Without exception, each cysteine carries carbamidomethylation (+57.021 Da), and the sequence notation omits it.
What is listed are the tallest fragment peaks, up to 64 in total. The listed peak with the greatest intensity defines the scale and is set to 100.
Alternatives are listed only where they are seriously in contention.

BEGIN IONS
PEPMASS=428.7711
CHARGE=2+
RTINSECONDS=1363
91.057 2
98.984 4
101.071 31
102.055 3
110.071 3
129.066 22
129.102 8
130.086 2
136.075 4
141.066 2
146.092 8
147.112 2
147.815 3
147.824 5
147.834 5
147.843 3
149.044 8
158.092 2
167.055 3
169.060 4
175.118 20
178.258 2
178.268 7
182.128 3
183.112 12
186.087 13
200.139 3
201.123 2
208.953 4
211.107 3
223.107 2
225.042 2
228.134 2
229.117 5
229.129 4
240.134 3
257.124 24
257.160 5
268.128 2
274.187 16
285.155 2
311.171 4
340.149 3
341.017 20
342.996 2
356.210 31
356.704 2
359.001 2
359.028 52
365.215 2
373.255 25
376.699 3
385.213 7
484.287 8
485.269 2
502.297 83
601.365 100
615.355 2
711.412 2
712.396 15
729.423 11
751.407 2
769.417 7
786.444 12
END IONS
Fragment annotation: 175.118 -> y1 +R | 274.187 -> y2 +V | 373.255 -> y3 +V | 502.297 -> y4 +E | 601.365 -> y5 +V | 484.287 -> b4 | 158.092 -> y1-17 | 257.160 -> y2-17 | 485.269 -> y4-17 | 102.055 -> imm E
Likeliest peptide: VRVEVVR
Chance of being right: 99%
Modifications: none
Calculated mass: 855.5290 Da
Error: -1.6 ppm
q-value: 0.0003
Neutral mass: 855.528 Da

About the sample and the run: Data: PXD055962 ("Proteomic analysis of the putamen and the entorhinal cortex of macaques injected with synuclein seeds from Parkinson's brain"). Sample details: organism: Papio (baboon). Protease used: trypsin. Measured on Orbitrap Fusion Lumos (HCD).